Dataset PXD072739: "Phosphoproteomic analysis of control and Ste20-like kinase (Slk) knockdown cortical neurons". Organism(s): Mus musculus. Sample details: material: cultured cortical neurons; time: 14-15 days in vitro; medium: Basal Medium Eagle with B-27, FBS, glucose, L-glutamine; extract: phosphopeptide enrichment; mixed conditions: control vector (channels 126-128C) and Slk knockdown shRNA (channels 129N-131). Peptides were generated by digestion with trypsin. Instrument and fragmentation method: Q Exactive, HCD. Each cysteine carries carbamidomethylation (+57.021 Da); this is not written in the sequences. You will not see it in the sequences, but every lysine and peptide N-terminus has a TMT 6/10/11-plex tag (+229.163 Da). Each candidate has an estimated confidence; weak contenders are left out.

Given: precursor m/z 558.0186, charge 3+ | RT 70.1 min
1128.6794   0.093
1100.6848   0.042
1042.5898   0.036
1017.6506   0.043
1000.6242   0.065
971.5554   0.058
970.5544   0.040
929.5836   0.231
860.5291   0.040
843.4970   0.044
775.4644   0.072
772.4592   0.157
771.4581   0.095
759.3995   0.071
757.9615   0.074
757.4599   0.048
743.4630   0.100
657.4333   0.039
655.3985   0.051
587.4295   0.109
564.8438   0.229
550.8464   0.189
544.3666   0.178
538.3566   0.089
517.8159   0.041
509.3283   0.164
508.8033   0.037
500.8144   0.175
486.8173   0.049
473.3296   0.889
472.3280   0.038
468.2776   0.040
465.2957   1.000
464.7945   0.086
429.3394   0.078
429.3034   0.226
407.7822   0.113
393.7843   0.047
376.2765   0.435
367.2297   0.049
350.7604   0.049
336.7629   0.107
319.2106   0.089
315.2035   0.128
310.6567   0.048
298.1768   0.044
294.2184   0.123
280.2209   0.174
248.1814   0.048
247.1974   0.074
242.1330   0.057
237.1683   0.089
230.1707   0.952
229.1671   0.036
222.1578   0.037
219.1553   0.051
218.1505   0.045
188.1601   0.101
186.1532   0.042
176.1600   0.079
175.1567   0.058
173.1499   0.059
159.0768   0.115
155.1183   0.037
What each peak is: 230.1707 -> intact tag, 237.1683 -> y2^2+, 294.2184 -> b1^2+, 350.7604 -> b2^2+, 376.2765 -> y1, 407.7822 -> b3^2+, 465.2957 -> b4^2+, 473.3296 -> y2, 500.8144 -> b5^2+, 544.3666 -> y3, 564.8438 -> b6^2+, 587.4295 -> b1, 655.3985 -> y4-NH3, 743.4630 -> y5, 929.5836 -> b4, 1000.6242 -> b5, 1100.6848 -> a6, 1128.6794 -> b6
Peptide call: KLNDAQAPK
Confidence in the match: almost certain, 99%
PTMs: only the fixed ones | Monoisotopic mass: 1671.0288 Da | Error: +3.1 ppm | Matched intensity: 59% | Backbone bonds with an ion: 8 of 8 | Organism: Staphylococcus aureus | Order taken from the database: none